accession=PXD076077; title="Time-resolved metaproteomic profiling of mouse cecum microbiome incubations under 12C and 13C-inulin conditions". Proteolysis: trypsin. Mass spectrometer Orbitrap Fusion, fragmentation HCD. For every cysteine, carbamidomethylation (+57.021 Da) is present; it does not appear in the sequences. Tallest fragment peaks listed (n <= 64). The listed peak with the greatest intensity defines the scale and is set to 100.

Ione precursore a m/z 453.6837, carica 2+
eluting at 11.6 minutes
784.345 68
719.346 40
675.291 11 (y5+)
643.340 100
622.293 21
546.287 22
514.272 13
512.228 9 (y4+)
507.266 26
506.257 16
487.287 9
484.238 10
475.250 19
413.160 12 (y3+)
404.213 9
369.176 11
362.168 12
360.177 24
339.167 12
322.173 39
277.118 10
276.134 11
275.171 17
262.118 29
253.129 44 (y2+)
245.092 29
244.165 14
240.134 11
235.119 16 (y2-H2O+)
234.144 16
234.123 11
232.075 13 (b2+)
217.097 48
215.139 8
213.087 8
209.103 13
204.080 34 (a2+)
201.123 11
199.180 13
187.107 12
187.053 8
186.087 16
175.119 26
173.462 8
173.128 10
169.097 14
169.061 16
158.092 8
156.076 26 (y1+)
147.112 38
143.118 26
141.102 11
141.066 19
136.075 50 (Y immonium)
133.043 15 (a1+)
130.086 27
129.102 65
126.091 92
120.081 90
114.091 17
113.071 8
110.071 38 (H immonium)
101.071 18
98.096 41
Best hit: CAYVCPH [moderate, 75%]